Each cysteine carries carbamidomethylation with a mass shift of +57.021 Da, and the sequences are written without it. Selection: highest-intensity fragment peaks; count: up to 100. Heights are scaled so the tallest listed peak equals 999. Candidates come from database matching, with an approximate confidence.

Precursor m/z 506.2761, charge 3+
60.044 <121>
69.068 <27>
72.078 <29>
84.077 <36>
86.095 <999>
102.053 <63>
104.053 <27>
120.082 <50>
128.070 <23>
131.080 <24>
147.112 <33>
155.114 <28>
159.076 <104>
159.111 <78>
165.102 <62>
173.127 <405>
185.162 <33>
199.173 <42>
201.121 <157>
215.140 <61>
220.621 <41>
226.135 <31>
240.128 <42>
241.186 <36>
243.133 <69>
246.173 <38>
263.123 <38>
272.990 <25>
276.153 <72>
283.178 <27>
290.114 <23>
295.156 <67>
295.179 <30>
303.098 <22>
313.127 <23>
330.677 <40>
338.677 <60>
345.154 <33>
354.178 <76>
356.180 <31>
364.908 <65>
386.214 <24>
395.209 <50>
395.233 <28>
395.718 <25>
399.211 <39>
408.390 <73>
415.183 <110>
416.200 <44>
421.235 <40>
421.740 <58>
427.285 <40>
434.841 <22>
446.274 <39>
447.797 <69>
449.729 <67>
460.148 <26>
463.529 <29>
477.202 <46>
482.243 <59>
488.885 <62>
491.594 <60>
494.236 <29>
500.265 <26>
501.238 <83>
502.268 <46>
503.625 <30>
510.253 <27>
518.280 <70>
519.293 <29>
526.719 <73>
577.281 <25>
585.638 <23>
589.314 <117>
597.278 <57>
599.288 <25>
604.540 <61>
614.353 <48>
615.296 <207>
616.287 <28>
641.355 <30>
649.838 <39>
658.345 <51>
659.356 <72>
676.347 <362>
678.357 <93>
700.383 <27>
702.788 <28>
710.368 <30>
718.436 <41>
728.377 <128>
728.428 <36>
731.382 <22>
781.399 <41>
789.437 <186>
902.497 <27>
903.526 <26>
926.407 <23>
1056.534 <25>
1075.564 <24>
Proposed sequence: TGWRNILDCILR, probable
Monoisotopic mass: 1515.7980 Da; Matched intensity: 37%; Bond coverage: 5 of 11; Source protein: Pattern formation protein (L484_025358, W9RAE1); Measured neutral mass: 1515.806 Da; Order taken from the database: T1-G2, R4-N5, D8-R12
Ions assigned: 86.095 -> L/I immonium, 131.080 -> a2, 159.076 -> b2, 338.677 -> y5^2, 345.154 -> b3, 356.180 -> b6-NH3^2, 386.214 -> y6-H2O^2, 421.235 -> b7^2, 500.265 -> precursor-H2O^3, 597.278 -> b5-H2O, 615.296 -> b5, 658.345 -> y5-H2O, 676.347 -> y5, 700.383 -> a6, 710.368 -> b6-H2O, 728.377 -> b6, 789.437 -> y6, 902.497 -> y7

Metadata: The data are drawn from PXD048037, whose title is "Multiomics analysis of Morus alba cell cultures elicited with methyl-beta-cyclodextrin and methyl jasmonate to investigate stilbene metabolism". This one is from Morus alba. Experimental condition: material: suspension culture cells; extract: total protein, phenol extraction, tryptic digest; treatment: control (unelicited); time: 24 h. Cleavage enzyme: trypsin. Instrument: 6550 iFunnel Q-TOF LC/MS, CID.